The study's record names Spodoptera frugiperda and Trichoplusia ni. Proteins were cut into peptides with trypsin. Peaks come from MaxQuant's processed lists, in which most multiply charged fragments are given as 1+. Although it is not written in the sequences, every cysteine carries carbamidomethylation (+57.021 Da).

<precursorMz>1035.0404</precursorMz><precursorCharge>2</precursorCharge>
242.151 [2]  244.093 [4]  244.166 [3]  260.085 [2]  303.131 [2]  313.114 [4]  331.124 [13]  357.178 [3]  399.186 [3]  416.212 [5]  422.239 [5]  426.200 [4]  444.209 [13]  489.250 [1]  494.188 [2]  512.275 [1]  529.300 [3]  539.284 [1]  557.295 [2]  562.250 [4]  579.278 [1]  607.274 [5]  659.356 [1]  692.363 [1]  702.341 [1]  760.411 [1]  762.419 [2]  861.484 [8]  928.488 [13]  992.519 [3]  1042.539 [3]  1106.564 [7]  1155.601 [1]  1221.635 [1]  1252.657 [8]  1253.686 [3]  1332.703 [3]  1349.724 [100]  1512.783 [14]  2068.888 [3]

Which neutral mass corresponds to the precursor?
2068.066 Da, where the mass equals 2 times (m/z − 1.00728).

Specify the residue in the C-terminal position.
K, that is, lysine.

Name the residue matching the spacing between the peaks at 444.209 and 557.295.
The spacing comes out at 113.086. That corresponds to leucine or isoleucine (L/I), residue mass 113.084.

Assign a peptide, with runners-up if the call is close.
ISDGAIYPPLNPATAVMNPK (prob. 99%)

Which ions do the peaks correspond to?
1349.724 y13 | 1512.783 y14 | 928.488 y9 | 444.209 b5 | 331.124 int. SDGA | 1252.657 y12 | 416.212 a5 | 422.239 int. PPLN | 426.200 b5-H2O | 244.093 int. DGA | 1042.539 y10 | 244.166 y2 | 357.178 int. DGAI | 529.300 a6 | 1332.703 y13-NH3 | 557.295 b6 | 242.151 int. GAI | 760.411 y7 | 489.250 y4 | 1155.601 y11 | 702.341 b7-H2O | 659.356 y6 | 539.284 b6-H2O | 1221.635 b12-NH3

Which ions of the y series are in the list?
y2, y4, y6, y7, y9, y10, y11, y12, y13 and y14.

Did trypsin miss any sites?
It has none.